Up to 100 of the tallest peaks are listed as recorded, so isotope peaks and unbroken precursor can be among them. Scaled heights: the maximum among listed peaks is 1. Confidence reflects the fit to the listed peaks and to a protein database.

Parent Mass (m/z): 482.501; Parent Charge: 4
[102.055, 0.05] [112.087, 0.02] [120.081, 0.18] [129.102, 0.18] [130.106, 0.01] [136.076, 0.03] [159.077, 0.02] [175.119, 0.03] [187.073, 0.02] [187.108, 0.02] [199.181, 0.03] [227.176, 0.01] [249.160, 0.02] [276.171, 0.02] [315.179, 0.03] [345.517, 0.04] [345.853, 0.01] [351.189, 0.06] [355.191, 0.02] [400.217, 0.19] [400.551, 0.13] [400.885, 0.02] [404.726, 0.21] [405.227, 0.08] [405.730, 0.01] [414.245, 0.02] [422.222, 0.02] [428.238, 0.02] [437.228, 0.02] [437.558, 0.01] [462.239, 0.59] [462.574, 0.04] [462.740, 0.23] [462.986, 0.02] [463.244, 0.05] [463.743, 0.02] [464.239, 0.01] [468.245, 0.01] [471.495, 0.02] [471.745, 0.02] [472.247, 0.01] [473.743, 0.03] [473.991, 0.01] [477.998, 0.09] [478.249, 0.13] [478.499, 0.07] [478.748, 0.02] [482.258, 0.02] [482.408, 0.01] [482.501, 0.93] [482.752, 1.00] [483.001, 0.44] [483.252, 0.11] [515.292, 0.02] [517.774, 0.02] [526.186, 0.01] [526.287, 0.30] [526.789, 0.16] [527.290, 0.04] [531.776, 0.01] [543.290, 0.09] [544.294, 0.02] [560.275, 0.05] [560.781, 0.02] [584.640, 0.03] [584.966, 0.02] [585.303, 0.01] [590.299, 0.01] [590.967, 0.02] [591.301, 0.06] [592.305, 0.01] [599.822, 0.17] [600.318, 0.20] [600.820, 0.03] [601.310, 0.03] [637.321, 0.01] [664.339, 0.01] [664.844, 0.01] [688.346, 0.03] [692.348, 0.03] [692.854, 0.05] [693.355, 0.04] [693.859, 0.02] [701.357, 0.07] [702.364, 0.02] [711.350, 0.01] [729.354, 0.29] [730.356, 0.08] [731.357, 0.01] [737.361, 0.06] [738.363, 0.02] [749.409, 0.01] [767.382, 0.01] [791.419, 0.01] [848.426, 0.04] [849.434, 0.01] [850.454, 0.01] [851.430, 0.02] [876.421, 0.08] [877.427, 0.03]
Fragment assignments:
175.119 y1
355.191 y5(2+)
404.726 y6(2+)
462.239 y7(2+)
526.287 y8(2+)
351.189 y8(3+)
599.822 y9(2+)
400.217 y9(3+)
664.339 y10(2+)
692.854 y11(2+)
468.245 y15(4+)
159.077 b2
315.179 b3
414.245 b4
543.290 b5
600.318 b6
729.354 b7
876.421 b8
560.275 b10(2+)
584.966 b15(3+)
428.238 y3-NH3
591.301 y4-NH3
692.348 y5-NH3
791.419 y6-NH3
517.774 y8-NH3(2+)
711.350 b7-H2O
515.292 a5
701.357 a7
848.426 a8
477.998 precursor-H2O(4+)
478.249 precursor-NH3(4+)
482.501 precursor(4+)
187.073 EG internal
276.171 FK internal
102.055 immonium E
112.087 immonium R-NH3
120.081 immonium F
136.076 immonium Y
400.551 y9(3+) M+1
400.885 y9(3+) M+2
405.227 y6(2+) M+1
405.730 y6(2+) M+2
462.740 y7(2+) M+1
463.244 y7(2+) M+2
463.743 y7(2+) M+3
478.499 precursor-NH3(4+) M+1
478.748 precursor-NH3(4+) M+2
482.752 precursor(4+) M+1
483.001 precursor(4+) M+2
483.252 precursor(4+) M+3
526.789 y8(2+) M+1
527.290 y8(2+) M+2
544.294 b5 M+1
560.781 b10(2+) M+1
585.303 b15(3+) M+1
592.305 y4-NH3 M+1
664.844 y10(2+) M+1
693.355 y11(2+) M+1
693.859 y11(2+) M+2
702.364 a7 M+1
730.356 b7 M+1
731.357 b7 M+2
849.434 a8 M+1
877.427 b8 M+1
Suggested sequence: GTRVEGEFKDVTYNRR, probability 0.99
Calculated monoisotopic mass: 1925.9708 Da
Matched intensity: 88%
Bonds covered: 12 of 15
Protein: Type 2 DNA topoisomerase 6 subunit B (top6B, Q6LYK2)
Order not shown by the fragments: T12-R15

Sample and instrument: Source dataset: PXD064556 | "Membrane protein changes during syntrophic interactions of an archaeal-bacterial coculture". Species listed for the study: Nitratidesulfovibrio vulgaris str. Hildenborough and Methanococcus maripaludis S2. Recorded for this sample: treatment: monoculture; material: whole cells; medium: CCMA medium, anaerobic, 37 °C; time: stationary phase. Digest: trypsin. Acquisition details: instrument Orbitrap Exploris 480, fragmentation HCD.